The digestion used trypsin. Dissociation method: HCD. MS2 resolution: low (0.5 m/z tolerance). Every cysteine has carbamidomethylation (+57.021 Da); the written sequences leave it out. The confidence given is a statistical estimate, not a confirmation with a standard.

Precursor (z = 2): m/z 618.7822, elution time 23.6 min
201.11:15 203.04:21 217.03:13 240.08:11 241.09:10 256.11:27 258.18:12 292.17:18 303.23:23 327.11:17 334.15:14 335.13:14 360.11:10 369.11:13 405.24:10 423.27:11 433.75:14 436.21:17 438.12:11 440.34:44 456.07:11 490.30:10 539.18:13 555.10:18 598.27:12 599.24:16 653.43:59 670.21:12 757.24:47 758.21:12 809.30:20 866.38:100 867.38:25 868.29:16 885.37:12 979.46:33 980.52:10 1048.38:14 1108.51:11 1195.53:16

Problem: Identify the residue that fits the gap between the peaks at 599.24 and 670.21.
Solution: The gap comes to 70.97. The residue that fits is alanine (A), residue mass 71.04.

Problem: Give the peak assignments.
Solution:
| m/z | ion |
|---|---|
| 334.15 | b_3-H2O |
| 335.13 | y_3 |
| 436.21 | y_4 |
| 539.18 | a_5 |
| 599.24 | y_5 |
| 670.21 | y_6 |
| 757.24 | y_7 |
| 758.21 | y_7 M+1 |
| 885.37 | y_8 |
| 1048.38 | y_9 |

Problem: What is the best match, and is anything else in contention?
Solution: STYQSAYTGMK
Probability correct: 0.99
Competing matches: -